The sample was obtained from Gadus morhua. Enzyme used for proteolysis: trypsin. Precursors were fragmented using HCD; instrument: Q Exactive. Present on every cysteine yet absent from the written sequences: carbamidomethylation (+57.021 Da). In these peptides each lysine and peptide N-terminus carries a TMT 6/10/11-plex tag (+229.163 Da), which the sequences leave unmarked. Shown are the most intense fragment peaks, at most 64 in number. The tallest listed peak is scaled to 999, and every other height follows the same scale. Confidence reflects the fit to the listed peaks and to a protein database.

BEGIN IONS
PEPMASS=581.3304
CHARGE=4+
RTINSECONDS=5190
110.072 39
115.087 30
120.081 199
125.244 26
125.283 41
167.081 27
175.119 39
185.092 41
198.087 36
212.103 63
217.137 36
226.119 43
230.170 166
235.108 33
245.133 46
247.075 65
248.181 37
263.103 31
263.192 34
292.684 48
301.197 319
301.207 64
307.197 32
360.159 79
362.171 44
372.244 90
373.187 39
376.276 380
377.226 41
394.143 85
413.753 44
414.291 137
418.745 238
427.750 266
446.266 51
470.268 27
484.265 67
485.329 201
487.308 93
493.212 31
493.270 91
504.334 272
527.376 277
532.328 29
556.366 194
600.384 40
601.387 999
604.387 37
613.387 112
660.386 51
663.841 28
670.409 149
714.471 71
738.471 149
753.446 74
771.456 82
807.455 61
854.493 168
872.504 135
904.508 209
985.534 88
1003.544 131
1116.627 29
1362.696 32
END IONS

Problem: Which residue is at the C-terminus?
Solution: It is lysine (K).

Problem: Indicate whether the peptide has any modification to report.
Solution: No, none.

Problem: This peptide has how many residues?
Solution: The peptide is 18 residues long.

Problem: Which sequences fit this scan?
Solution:
1) AALAGGTTMIMDFVIPQK | very high

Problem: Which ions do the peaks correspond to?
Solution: 376.28 [y1], 504.33 [y2], 601.39 [y3], 301.20 [y3++], 714.47 [y4], 660.39 [y9++], 301.21 [b1], 372.24 [b2], 485.33 [b3], 556.37 [b4], 613.39 [b5], 670.41 [b6], 771.46 [b7], 872.50 [b8], 1003.54 [b9], 1116.63 [b10], 1362.70 [b12], 487.31 [y2-NH3], 292.68 [y3-NH3++], 753.45 [b7-H2O], 854.49 [b8-H2O], 985.53 [b9-H2O], 217.14 [MI-CO internal], 226.12 [PQ internal], 235.11 [DF-CO internal], 245.13 [MI internal], 247.08 [MD internal], 263.10 [DF internal], 360.16 [IMD internal], 362.17 [DFV internal], 394.14 [MDF internal], 493.21 [MDFV internal], 120.08 [immonium F], 230.17 [intact tag]
Probably mixed in: ALIPNVPFQMLLR [z=3] - 175.12 [y1], 414.29 [b2], 527.38 [b3], 532.33 [y4], 738.47 [b5], 807.46 [y6], 904.51 [y7]